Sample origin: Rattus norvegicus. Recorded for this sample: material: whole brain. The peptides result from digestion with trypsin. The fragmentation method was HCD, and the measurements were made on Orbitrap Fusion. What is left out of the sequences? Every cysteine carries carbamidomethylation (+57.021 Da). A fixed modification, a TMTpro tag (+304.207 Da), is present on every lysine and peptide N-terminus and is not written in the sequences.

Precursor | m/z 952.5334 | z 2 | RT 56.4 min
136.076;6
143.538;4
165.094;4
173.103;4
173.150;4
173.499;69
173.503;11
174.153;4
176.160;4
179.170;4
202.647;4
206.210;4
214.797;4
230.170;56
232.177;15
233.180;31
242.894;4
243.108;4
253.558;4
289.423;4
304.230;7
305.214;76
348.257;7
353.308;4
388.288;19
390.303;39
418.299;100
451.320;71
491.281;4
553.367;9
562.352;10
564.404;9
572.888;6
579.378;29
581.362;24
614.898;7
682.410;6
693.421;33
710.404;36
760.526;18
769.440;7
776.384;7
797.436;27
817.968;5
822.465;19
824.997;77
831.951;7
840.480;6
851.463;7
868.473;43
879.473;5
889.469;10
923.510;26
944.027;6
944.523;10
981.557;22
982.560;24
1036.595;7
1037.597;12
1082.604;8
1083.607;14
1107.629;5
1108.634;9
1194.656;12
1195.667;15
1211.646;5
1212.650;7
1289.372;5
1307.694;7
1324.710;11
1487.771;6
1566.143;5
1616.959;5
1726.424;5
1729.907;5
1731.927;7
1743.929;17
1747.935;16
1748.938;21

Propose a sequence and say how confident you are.
LYESALTENQK
Chance of being right: 0.99
Other possibilities: n/a

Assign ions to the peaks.
y1 at 451.320; y2 at 579.378; y3 at 693.421; y4 at 822.465; y5 at 923.510; y6 at 1036.595; y7 at 1107.629; y8 at 1194.656; b1 at 418.299; b2 at 581.362; b3 at 710.404; b4 at 797.436; b5 at 868.473; b6 at 981.557; b7 at 1082.604; b8 at 1211.646; y2-NH3 at 562.352; a1 at 390.303; a2 at 553.367; a3 at 682.410; a4 at 769.440; a5 at 840.480; precursor-NH3²⁺ at 944.027; internal NQ at 243.108; Y immonium at 136.076; intact tag at 305.214; precursor-NH3²⁺ M+1 at 944.523; b6 M+1 at 982.560; y8 M+1 at 1195.667; b8 M+1 at 1212.650

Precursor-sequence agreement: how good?
From the calculated m/z, 952.5347, an error of -1.3 ppm follows.